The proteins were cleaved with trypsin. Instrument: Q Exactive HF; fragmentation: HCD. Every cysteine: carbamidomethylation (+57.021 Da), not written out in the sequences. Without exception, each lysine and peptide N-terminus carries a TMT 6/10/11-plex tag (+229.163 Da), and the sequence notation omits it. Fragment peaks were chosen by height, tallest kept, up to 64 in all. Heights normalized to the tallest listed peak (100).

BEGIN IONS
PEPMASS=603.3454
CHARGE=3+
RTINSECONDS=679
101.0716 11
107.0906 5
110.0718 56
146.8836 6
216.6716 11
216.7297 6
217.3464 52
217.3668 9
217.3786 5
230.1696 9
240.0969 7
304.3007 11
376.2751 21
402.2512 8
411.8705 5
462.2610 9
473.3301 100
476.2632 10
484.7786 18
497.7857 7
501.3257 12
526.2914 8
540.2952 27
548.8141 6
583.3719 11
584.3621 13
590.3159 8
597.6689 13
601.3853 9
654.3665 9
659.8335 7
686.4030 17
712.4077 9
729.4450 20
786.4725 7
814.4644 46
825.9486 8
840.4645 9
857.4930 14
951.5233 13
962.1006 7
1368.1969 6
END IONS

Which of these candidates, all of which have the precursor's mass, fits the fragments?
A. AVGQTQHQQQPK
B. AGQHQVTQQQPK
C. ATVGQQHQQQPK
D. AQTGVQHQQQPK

Answer: C
Ion matches (b and y): 11 for A, 8 for B, 14 for C and 11 for D.

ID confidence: confident, 99%
Fragment assignments:
- y2, 473.3301
- H immonium, 110.0718
- b6, 814.4644
- b8 2+, 540.2952
- y1, 376.2751
- y4, 729.4450
- b5, 686.4030
- y5, 857.4930
- precursor-NH3 3+, 597.6689
- y3-NH3, 584.3621
- b7, 951.5233
- b3, 501.3257
- Q immonium, 101.0716
- b7 2+, 476.2632
- y3, 601.3853
- cleaved tag, 230.1696
- y9 2+, 654.3665
- y4-NH3, 712.4077
- y5-NH3, 840.4645
- b2, 402.2512
- y6 2+, 497.7857
- b10-NH3 2+, 659.8335
- a6, 786.4725